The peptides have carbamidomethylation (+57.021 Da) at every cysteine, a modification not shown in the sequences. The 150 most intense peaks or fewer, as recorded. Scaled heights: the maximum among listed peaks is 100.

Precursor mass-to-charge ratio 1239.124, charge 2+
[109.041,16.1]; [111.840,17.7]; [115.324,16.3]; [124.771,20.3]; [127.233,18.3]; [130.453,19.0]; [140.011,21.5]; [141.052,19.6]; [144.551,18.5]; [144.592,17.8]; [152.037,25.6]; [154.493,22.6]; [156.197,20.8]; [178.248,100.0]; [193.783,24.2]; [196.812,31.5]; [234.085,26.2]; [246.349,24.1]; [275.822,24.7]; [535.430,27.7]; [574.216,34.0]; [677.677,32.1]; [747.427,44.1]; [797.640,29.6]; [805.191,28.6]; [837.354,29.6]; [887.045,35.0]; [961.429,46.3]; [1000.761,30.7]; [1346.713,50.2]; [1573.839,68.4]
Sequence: EADEFIQAGAVTVNGEVVTELGTK
Est. probability: 60%
Could also be: something unlisted [40%]
Neutral mass: 2476.233 Da
Labelled peaks: 574.216: b5-H2O, 747.427: y7, 961.429: b9, 1346.713: y13, 1573.839: y16

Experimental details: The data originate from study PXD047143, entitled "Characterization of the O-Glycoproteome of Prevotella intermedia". Taxonomy: Prevotella intermedia ATCC 25611 = DSM 20706. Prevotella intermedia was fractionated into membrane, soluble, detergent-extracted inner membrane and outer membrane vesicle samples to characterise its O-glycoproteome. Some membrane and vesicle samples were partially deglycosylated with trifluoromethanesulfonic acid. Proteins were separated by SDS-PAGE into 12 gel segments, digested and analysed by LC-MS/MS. Protease: trypsin. MS instrument: Orbitrap Fusion Lumos.